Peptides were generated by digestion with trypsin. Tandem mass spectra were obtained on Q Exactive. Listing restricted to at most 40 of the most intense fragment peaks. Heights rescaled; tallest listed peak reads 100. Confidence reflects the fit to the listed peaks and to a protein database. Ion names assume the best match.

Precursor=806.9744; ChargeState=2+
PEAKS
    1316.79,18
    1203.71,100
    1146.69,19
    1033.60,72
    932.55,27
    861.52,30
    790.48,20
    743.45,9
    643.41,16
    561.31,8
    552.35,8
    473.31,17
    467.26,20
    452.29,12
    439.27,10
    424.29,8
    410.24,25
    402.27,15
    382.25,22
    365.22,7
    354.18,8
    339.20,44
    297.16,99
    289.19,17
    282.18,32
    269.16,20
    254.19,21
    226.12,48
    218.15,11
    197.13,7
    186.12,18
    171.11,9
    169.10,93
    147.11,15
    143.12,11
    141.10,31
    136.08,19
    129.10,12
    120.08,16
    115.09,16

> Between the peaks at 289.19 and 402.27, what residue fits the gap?
The gap is 113.08, which matches leucine or isoleucine (L/I), residue mass 113.08.

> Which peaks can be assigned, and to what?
{"y1": 147.11, "y2": 218.15, "y3": 289.19, "y4": 402.27, "y5": 473.31, "y7": 643.41, "y8": 790.48, "y9": 861.52, "y10": 932.55, "y11": 1033.60, "y12": 1146.69, "y13": 1203.71, "y14": 1316.79, "b3": 226.12, "b4": 297.16, "b5": 410.24, "b6": 467.26, "y1-H2O": 129.10, "a4": 269.16, "a5": 382.25, "a6": 439.27, "int. AP-CO": 141.10, "int. IG-CO": 143.12, "int. AP": 169.10, "int. IG": 171.11, "int. PAI": 282.18, "int. PAIG": 339.20, "int. PAIGI": 452.29, "imm(F)": 120.08}

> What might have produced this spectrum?
- GAPAIGITAAFGLALAAK (0.99)

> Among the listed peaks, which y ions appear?
y1, y2, y3, y4, y5, y7, y8, y9, y10, y11, y12, y13 and y14.

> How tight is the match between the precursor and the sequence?
The deviation from the calculated m/z of 806.9747 is -0.4 ppm.

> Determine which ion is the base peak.
The peak at m/z 1203.71 is assigned to y13, which represents the last 13 residues (GITAAFGLALAAK), charge 1+.

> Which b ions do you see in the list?
b3, b4, b5 and b6.